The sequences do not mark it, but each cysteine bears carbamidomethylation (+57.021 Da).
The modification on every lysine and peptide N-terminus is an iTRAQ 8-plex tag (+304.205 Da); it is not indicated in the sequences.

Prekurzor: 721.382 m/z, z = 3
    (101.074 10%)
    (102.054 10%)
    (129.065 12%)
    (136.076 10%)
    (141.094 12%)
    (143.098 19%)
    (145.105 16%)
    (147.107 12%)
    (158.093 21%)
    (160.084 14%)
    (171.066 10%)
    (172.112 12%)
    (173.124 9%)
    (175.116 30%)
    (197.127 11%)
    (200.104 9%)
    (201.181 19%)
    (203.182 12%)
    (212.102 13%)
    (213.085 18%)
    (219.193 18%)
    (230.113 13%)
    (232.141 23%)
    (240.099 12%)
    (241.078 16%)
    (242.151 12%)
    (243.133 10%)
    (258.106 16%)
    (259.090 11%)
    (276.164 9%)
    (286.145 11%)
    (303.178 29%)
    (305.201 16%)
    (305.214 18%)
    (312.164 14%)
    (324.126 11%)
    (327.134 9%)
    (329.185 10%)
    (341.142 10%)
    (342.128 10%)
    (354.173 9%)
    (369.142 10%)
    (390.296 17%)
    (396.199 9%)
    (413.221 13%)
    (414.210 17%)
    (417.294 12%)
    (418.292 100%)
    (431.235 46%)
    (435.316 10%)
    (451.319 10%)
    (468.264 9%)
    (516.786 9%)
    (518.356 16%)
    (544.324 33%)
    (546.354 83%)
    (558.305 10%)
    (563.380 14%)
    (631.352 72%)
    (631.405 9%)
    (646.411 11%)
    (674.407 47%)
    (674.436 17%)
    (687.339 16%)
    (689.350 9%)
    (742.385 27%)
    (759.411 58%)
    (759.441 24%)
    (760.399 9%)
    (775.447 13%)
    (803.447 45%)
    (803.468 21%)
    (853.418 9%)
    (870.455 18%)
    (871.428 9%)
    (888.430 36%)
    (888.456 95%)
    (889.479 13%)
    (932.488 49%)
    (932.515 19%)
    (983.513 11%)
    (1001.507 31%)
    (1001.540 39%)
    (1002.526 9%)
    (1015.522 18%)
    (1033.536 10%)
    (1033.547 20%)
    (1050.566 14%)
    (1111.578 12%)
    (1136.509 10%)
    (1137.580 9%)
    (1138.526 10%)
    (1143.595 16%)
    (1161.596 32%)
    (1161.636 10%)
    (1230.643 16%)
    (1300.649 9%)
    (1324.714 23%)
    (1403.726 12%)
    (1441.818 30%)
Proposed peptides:
* LQQEETQLEQSIQAGR, probability 99%
Molecular formula: C83[13C]7H152N27[15N]O33 | Calculated monoisotopic mass: 2161.1282 Da | Source protein: Epidermal growth factor receptor substrate 15-like 1 (Eps15l1, Q60902) | Observed mass: 2161.124 Da
Peak identities: 102.054 [imm E], 129.065 [int(AG)], 158.093 [y(1)-NH3], 175.116 [y(1)], 200.104 [int(QA)], 212.102 [int(TQ-H2O)], 230.113 [int(TQ)], 232.141 [y(2)], 240.099 [int(QE-H2O)], 242.151 [int(QL)], 243.133 [int(LE)], 258.106 [int(QE)], 259.090 [int(EE)], 303.178 [y(3)], 305.214 [cleaved tag], 390.296 [a(1)], 414.210 [y(4)-NH3], 418.292 [b(1)], 431.235 [y(4)], 518.356 [a(2)], 544.324 [y(5)], 546.354 [b(2)], 631.352 [y(6)], 646.411 [a(3)], 674.407 [b(3)], 742.385 [y(7)-NH3], 759.411 [y(7)], 803.447 [b(4)], 870.455 [y(8)-H2O], 871.428 [y(8)-NH3], 888.456 [y(8)], 932.488 [b(5)], 983.513 [y(9)-H2O], 1001.540 [y(9)], 1015.522 [b(6)-H2O], 1033.547 [b(6)], 1111.578 [y(10)-H2O], 1143.595 [b(7)-H2O], 1161.596 [b(7)], 1230.643 [y(11)], 1403.726 [b(9)]

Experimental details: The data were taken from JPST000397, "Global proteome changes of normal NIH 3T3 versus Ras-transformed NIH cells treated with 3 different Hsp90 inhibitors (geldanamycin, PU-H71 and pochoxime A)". The sample was taken from Mus musculus. Sample conditions: material: cultured fibroblast cells; time: 24 h treatment; medium: DMEM with 10% fetal bovine serum; mixed in run: normal NIH-3T3 and Ras-transformed NIH-3T3 cells treated with vehicle (DMSO), geldanamycin, PU-H71 or pochoxime A. Digestion of the proteins employed trypsin. Measured on TripleTOF 5600.